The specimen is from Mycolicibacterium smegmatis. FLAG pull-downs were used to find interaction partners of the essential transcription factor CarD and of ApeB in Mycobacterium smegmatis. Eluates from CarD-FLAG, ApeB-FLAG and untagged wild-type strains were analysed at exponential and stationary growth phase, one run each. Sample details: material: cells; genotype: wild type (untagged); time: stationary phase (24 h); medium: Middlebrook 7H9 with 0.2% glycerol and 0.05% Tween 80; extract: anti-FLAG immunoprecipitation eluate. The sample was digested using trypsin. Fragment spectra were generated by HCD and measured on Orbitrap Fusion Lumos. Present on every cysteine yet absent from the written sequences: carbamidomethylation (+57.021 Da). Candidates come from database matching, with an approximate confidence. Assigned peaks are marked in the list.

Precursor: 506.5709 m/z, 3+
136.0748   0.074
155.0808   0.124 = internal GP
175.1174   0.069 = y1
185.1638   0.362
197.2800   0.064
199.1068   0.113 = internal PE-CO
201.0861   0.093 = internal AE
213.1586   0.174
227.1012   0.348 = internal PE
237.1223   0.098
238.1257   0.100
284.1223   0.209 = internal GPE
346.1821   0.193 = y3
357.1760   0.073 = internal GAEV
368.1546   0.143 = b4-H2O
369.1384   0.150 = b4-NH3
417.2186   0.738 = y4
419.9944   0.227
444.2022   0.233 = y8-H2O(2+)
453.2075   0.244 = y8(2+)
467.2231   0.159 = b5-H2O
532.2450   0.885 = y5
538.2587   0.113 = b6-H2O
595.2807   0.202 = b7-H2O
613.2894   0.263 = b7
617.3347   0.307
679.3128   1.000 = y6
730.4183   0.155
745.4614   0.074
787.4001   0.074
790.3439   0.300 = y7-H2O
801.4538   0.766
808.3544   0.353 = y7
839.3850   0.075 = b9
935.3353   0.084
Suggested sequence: QGAEVAGPEFDANGR (confidence 99%)
Calculated monoisotopic mass: 1516.6906 Da | Precursor mass error: +0.2 ppm | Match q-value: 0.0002 | Species: Mycolicibacterium smegmatis | Measured neutral mass: 1516.691 Da | Order not fixed by the main ion series: Q1-G7, N13-G14